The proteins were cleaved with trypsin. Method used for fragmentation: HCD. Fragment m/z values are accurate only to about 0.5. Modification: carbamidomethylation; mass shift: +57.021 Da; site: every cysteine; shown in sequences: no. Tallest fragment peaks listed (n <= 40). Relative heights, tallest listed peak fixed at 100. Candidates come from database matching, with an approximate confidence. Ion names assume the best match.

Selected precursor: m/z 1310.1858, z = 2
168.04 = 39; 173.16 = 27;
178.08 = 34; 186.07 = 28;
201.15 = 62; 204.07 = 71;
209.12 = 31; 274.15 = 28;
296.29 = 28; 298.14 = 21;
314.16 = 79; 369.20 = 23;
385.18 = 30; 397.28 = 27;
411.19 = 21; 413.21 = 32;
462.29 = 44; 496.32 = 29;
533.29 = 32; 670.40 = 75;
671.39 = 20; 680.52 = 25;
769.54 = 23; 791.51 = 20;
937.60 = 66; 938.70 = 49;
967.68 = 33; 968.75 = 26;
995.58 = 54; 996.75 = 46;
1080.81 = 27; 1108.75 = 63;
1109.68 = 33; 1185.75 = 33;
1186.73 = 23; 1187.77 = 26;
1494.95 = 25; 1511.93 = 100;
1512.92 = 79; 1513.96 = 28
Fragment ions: [(462.29, "y4"), (533.29, "y5"), (670.40, "y6"), (769.54, "y7"), (937.60, "y9"), (1185.75, "y11"), (1511.93, "y14"), (201.15, "b2"), (314.16, "b3"), (413.21, "b4"), (995.58, "b9"), (1108.75, "b10"), (791.51, "b14++"), (296.29, "b3-H2O"), (496.32, "b5-H2O"), (680.52, "b7-H2O"), (1187.77, "b11-H2O"), (173.16, "a2"), (1080.81, "a10"), (671.39, "y6 isotope"), (938.70, "y9 isotope"), (1109.68, "b10 isotope"), (1186.73, "y11 isotope"), (1512.92, "y14 isotope")]
Possible peptides:
1. SLLVTLACHLPNDFTPAVHASLDK - firm
Formula: C117H187N31O35S
Explained intensity: 67%
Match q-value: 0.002
Precursor neutral mass: 2618.357 Da
Peptide ends: one end was not made by the enzyme
Residues whose order the peaks leave open: S1-L2, T5-H9, P11-D13, P16-A17, S21-K24